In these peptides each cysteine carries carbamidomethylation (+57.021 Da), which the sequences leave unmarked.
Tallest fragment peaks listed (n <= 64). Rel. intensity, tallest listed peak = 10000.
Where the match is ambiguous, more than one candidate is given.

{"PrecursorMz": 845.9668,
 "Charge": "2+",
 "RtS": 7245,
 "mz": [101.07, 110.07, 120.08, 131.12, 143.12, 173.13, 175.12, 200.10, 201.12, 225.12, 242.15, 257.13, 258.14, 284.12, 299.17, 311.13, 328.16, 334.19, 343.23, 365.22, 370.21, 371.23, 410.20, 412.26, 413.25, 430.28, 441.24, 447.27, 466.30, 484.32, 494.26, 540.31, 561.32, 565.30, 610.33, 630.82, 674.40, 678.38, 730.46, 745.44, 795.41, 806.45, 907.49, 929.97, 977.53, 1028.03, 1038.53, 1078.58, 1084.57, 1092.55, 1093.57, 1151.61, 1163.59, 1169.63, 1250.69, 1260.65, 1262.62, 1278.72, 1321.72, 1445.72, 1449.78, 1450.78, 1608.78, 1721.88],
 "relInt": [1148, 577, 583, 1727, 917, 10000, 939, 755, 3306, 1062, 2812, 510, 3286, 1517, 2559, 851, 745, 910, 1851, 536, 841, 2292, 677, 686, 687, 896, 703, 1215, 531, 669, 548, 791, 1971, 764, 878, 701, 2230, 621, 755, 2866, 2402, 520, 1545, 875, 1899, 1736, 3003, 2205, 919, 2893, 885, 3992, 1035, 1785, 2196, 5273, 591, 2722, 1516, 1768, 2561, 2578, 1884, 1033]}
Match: LQGAAVIMTQLAEFAK
Match probability: 99%
Molecular formula: C76H127N19O22S
Calculated mass: 1689.9124 Da
Matched intensity: 32%
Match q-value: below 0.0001
Residues whose order the peaks leave open: L1-Q2, T9-Q10, F14-K16
Fragment assignments: 101.07: imm Q, 120.08: imm F, 200.10: internal-GAA, 201.12: y2-NH3, 225.12: b2-NH3, 242.15: b2, 257.13: internal-QGA, 299.17: b3, 328.16: internal-QGAA, 365.22: y3, 370.21: b4, 413.25: a5, 441.24: b5, 494.26: y4, 540.31: b6, 565.30: y5, 678.38: y6, 907.49: y8, 1038.53: y9, 1151.61: y10, 1321.72: y12, 1449.78: y14, 1450.78: y14+i
Probably co-isolated: TVGIIPVHLYGQPADMTAIMAIAR [z=3] - 175.12: y1, 258.14: b3, 371.23: b4, 430.28: y4, 484.32: b5, 561.32: y5, 674.40: y6, 745.44: y7, 977.53: y9, 1092.55: y10, 1163.59: y11, 1260.65: y12, 1278.72: b12, 1445.72: y14, 1608.78: y15, 1721.88: y16

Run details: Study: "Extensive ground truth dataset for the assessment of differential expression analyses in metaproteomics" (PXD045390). The proteins were cleaved with trypsin. Instrument used: Orbitrap Exploris 480. Fragmentation used: HCD.